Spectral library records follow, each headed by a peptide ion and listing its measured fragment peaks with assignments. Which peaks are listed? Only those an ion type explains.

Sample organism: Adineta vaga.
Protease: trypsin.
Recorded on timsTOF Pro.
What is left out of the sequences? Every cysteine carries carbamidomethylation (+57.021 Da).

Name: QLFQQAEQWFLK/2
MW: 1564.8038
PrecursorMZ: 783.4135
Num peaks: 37
214.155 6 a2+
242.151 12 b2+
276.134 10 int. FQ
371.211 5 b3-H2O+
372.194 7 b3-NH3+
389.220 31 b3+
404.195 8 int. FQQ
407.265 20 y3+
499.262 6 b4-H2O+
500.250 14 b4-NH3+
517.277 16 b4+
580.300 7 y9-H2O++
580.793 14 y9-NH3++
589.308 8 y9++
593.341 34 y4+
627.331 11 b5-H2O+
628.313 16 b5-NH3+
645.331 17 b5+
662.836 20 y10++
699.348 20 b6-NH3+
704.384 7 y5-NH3+
721.403 28 y5+
774.408 74 precursor-H2O++
774.907 100 precursor-NH3++
828.393 13 b7-NH3+
833.426 5 y6-NH3+
850.448 37 y6+
921.483 59 y7+
955.464 13 b8-H2O+
1031.532 6 y8-H2O+
1032.514 24 y8-NH3+
1049.542 53 y8+
1141.545 10 b9-H2O+
1160.574 16 y9-NH3+
1161.573 18 y9-NH3+ M+1
1177.601 24 y9+
1324.663 27 y10+
Certainty: 0.99

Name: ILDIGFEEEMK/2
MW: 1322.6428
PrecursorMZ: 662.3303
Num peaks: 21
259.092 4 int. EE
278.151 3 y2+
342.203 36 b3+
388.135 4 int. EEE
389.186 12 y3-H2O+
407.196 6 y3+
433.209 10 int. DIGF
463.182 4 int. GFEE
518.227 5 y4-H2O+
535.206 3 int. FEEE
536.240 23 y4+
647.264 9 y5-H2O+
665.280 17 y5+
812.349 22 y6+
869.371 96 y7+
917.470 3 b8+
982.455 29 y8+
1079.466 5 y9-H2O+
1097.483 100 y9+
1210.569 20 y10+
1211.567 20 y10+ M+1
Certainty: 0.99

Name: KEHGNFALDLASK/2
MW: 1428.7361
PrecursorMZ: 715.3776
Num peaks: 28
234.145 18 y2+
305.181 36 y3+
367.213 17 a3+
378.184 15 b3-NH3+
395.202 29 b3+
400.261 15 y4-H2O+
418.267 34 y4+
533.294 41 y5+
563.299 36 b10++
586.809 97 y11++
587.306 100 y11++ M+1
598.810 14 b11++
633.315 14 b12-H2O++
633.811 17 b12-NH3++
642.333 14 b12++
642.822 25 y12-NH3++
646.379 35 y6+
651.327 46 y12++
706.378 28 precursor-H2O++
706.859 15 precursor-NH3++
713.342 21 b6+
784.378 27 b7+
864.485 33 y8+
897.464 24 b8+
1012.477 24 b9+
1035.548 43 y10+
1196.611 17 b11+
1265.632 20 b12-H2O+
Certainty: 0.99

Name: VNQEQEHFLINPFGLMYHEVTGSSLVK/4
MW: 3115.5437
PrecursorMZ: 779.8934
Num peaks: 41
302.150 13 int. PFG
342.175 10 b3+
433.195 10 b7++
446.300 11 y4+
471.222 13 b4+
506.730 20 b8++
528.786 10 y10++
542.241 12 int. QEHF
546.273 10 int. PFGLM
563.273 21 b9++
563.772 24 b9++ M+1
588.970 27 y16+++
589.305 46 y16+++ M+1
590.354 17 y6+
610.321 21 y11++
619.811 19 b10++
675.840 15 y12++
691.397 51 y7+
732.388 10 y13++
760.898 43 y14++
790.466 40 y8+
834.431 29 y15++
834.927 54 y15++ M+1
848.355 12 b7-NH3+
865.380 15 b7+
873.948 8 y16-H2O++
882.955 100 y16++
919.508 42 y9+
925.800 20 y24+++
939.976 48 y17++
968.487 46 y25+++
995.422 15 b8-NH3+
1006.499 22 y26+++
1012.442 26 b8+
1053.055 14 y19++
1056.571 34 y10+
1108.508 13 b9-NH3+
1125.529 41 b9+
1126.596 16 y20++
1219.622 12 y11+
1238.612 13 b10+
Certainty: 0.99